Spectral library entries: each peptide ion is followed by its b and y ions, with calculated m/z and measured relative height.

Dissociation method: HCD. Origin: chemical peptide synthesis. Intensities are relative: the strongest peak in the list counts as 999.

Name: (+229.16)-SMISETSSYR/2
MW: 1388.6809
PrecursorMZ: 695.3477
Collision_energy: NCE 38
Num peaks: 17
175.119 999 y1
317.202 609 b1
338.182 210 y2
425.214 80 y3
448.243 769 b2
512.246 120 y4
561.327 529 b3
613.294 529 y5
648.359 370 b4
742.337 70 y6
777.401 629 b5
829.369 370 y7
878.449 210 b6
942.453 210 y8
965.481 200 b7
1052.513 160 b8
1073.493 270 y9

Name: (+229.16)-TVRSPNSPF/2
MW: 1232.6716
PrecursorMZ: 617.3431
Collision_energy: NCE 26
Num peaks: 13
263.139 999 y2
331.218 100 b1
350.171 190 y3
430.286 60 b2
442.761 150 b6^2
486.277 689 b7^2
534.804 290 b8^2
561.267 160 y5
586.387 170 b3
648.299 170 y6
673.419 140 b4
903.468 220 y8
971.547 430 b7

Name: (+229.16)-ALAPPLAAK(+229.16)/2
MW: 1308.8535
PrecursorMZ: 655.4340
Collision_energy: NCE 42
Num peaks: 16
301.207 999 b1
364.747 70 y5^2
376.276 280 y1
413.273 150 y6^2
414.291 909 b2
447.313 230 y2
485.328 549 b3
518.350 220 y3
582.381 30 b4
631.434 60 y4
728.487 180 y5
792.518 20 b6
825.540 350 y6
863.555 10 b7
896.577 50 y7
1009.661 10 y8

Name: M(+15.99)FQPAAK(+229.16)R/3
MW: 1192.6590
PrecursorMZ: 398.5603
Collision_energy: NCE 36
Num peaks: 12
175.119 320 y1
266.692 20 y2^2
295.111 30 b2
302.211 40 y3^2
337.729 130 y4^2
386.256 999 y5^2
423.170 20 b3
450.285 120 y6^2
523.819 110 y7^2
603.414 20 y3
674.451 20 y4
771.504 60 y5